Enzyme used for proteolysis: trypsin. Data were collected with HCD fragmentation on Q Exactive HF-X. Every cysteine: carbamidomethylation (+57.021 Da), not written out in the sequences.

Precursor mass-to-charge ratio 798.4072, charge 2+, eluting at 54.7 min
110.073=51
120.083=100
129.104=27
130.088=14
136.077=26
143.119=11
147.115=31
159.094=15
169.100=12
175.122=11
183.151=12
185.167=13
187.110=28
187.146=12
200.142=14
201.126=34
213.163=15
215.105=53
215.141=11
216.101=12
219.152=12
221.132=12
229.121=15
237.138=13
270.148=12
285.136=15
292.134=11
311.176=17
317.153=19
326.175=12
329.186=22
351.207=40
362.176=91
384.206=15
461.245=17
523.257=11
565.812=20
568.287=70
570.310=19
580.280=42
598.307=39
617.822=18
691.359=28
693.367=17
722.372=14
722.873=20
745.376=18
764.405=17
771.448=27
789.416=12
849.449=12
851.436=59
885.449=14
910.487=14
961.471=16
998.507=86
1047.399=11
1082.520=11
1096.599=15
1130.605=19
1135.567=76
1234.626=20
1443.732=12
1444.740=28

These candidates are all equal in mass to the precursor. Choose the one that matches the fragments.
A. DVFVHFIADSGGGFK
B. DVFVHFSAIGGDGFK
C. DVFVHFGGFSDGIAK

B, that is, DVFVHFSAIGGDGFK.

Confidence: high, 99%
Fragment assignments: 120.08 Imm-F, 362.18 b(3), 998.51 y(10), 1135.57 y(11), 568.29 y(11)++, 851.44 y(9), 215.11 b(2), 110.07 Imm-H, 580.28 y(6), 351.21 y(3), 598.31 b(5), 147.12 y(1), 187.11 a(2), 691.36 y(13)++, 129.10 y(1)-H2O, 329.19 int(SAIG), 570.31 a(5), 745.38 b(6), 617.82 y(12)++, 693.37 y(7), 461.25 b(4), 764.41 y(8), 285.14 int(HF), 384.21 int(FVH), 130.09 y(1)-NH3, 237.14 int(VH), 523.26 y(5)